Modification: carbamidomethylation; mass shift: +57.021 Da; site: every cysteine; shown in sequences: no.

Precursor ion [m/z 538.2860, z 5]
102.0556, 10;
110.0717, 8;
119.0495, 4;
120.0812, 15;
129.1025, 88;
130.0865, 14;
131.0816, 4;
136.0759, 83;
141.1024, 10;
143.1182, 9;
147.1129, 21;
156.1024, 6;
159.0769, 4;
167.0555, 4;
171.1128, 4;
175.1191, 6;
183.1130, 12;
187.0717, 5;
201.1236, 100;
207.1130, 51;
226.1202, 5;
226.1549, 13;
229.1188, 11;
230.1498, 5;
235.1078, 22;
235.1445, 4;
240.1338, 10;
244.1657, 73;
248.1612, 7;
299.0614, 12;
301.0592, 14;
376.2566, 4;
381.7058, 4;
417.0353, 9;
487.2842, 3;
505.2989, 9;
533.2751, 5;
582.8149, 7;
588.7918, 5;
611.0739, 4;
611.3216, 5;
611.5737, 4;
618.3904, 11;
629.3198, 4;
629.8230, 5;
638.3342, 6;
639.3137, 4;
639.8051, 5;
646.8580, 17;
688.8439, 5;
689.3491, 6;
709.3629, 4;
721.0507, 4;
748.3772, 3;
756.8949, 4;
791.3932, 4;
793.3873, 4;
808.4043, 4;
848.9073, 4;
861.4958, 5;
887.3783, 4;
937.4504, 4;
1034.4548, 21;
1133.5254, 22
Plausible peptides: {"DLEGLSQRHEEKVAAYDKLEKTK": 0.90}
Elemental formula: C116H191N33O40
Monoisotopic mass: 2686.3926 Da
Bond coverage: 5 of 22
Organism: Homo sapiens
Measured neutral mass: 2686.394 Da
Order not fixed by the main ion series: D1-L2, E3-L19
Peak assignments: 102.0556: Imm-E, 110.0717: Imm-H, 129.1025: y1-H2O, 130.0865: y1-NH3, 136.0759: Imm-Y, 147.1129: y1, 201.1236: a2, 229.1188: b2, 230.1498: y2-H2O, 248.1612: y2, 376.2566: y3, 487.2842: y4-H2O, 505.2989: y4

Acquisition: The sample under study is from Homo sapiens. Cytoplasmic protein fraction of PBMCs, tryptic digestion, shotgun LC-MS/MS on a Q Exactive. The sample was digested using trypsin. Fragmentation was carried out by HCD.